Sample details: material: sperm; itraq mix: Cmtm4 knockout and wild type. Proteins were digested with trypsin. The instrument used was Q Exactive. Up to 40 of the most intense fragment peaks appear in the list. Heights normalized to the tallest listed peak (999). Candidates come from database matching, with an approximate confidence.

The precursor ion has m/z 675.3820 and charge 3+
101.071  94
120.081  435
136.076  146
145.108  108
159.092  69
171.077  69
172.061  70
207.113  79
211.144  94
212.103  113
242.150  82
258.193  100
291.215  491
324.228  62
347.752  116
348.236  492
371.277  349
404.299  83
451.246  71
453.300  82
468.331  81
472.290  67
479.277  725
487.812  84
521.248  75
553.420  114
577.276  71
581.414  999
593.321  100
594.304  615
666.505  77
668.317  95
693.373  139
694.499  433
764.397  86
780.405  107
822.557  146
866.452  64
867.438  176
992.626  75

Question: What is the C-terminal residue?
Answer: The residue is lysine (K).

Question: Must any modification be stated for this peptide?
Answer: Yes, an iTRAQ 4-plex tag on the N-terminus, deamidation on N13 and an iTRAQ 4-plex tag on K16.

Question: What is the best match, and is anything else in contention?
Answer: (+144.10)-LLPLLQTSFSSVN(+0.98)MGK(+144.10)
Probability: 0.99

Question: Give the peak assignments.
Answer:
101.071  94 immonium Q
120.081  435 immonium F
136.076  146 ?
145.108  108 cleaved tag
159.092  69 ?
171.077  69 ?
172.061  70 ?
207.113  79 ?
211.144  94 LP internal
212.103  113 ?
242.150  82 LQ internal
258.193  100 b1
291.215  491 y1
324.228  62 LPL internal
347.752  116 ?
348.236  492 y2
371.277  349 b2
404.299  83 ?
451.246  71 ?
453.300  82 ?
468.331  81 b3
472.290  67 ?
479.277  725 y3
487.812  84 ?
521.248  75 ?
553.420  114 a4
577.276  71 y4-NH3
581.414  999 b4
593.321  100 ?
594.304  615 y4
666.505  77 a5
668.317  95 ?
693.373  139 y5
694.499  433 b5
764.397  86 ?
780.405  107 y6
822.557  146 b6
866.452  64 ?
867.438  176 y7
992.626  75 b8-H2O

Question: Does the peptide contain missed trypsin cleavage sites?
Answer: No, none.

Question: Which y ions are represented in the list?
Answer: y1, y2, y3, y4, y5, y6 and y7.

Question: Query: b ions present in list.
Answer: b1, b2, b3, b4, b5 and b6.

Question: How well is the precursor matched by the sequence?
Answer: The deviation from the calculated m/z of 675.3829 is -1.3 ppm.